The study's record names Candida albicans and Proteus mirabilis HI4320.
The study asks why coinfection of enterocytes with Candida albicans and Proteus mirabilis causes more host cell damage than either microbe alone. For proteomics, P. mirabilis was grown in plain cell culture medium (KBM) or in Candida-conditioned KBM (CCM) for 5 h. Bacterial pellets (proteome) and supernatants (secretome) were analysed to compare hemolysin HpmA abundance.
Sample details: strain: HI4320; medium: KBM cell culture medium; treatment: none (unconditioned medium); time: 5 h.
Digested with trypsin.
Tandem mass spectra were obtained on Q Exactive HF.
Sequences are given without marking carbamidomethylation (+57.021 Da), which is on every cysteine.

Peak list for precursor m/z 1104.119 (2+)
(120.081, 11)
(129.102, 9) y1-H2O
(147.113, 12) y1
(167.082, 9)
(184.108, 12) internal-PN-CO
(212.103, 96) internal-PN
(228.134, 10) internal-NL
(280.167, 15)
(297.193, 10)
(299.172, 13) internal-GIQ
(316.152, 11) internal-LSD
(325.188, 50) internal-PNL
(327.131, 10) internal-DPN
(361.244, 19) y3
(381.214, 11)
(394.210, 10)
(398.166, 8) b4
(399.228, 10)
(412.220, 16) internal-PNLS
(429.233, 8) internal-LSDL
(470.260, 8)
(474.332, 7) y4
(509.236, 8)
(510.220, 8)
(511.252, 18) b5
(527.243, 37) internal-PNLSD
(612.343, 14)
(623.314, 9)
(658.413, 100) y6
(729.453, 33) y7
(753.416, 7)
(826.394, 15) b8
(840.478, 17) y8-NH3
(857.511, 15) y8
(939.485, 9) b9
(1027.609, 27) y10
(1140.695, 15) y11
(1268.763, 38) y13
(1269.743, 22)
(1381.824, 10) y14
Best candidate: ADPNLSDLLGALGIQAPSLTLK (secure, 99%)
Elemental formula: C98H167N25O32
Monoisotopic mass: 2206.2209 Da
Explained intensity: 80%
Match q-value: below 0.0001
Protein match: UDP-N-acetylmuramoyl-L-alanyl-D-glutamate--2,6-diaminopimelate ligase (murE, B4F116)
Protein positions: 2-23